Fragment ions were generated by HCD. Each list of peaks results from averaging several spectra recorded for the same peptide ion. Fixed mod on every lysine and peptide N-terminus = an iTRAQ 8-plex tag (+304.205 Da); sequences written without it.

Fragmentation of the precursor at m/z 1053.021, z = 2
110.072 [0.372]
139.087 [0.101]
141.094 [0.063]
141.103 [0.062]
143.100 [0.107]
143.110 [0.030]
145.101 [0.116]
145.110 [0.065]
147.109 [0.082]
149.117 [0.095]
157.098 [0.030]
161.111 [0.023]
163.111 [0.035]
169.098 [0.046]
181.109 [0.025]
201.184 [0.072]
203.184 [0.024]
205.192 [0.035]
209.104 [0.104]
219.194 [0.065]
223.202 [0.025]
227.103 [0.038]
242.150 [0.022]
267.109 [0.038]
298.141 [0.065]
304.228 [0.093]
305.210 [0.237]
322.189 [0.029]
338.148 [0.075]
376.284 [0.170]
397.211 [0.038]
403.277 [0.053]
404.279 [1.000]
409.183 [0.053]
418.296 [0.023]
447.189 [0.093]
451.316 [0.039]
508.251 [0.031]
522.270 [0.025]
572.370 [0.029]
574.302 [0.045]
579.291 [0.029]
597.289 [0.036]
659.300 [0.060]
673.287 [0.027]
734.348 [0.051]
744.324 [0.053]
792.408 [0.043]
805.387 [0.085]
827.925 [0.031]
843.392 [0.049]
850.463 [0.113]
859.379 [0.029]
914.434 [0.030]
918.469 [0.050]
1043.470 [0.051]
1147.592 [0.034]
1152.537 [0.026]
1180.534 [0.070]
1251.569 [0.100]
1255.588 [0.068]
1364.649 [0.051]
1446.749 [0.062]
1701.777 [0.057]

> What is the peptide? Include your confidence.
VPAYDPEAVAEHAIGMM [99%]

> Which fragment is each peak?
imm H 110.072, internal PA-CO 141.103, internal PA 169.098, internal HA-CO 181.109, internal HA 209.104, internal PE 227.103, internal AVA 242.150, internal EH 267.109, internal PEA 298.141, intact tag 305.210, internal HAI 322.189, internal AEH 338.148, a1 376.284, internal PEAV 397.211, b1 404.279, internal AEHA 409.183, internal PAYD 447.189, b3 572.370, internal PEAVAE 597.289, y6 659.300, internal PAYDPE 673.287, b12++ 792.408, b13++ 827.925, b5 850.463, y8 859.379, b8 1147.592, y12 1255.588, b11 1446.749, y16 1701.777

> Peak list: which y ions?
y6, y8, y12 and y16.

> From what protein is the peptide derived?
D-lactate dehydrogenase (ldhA, P52643), residues 97 to 113.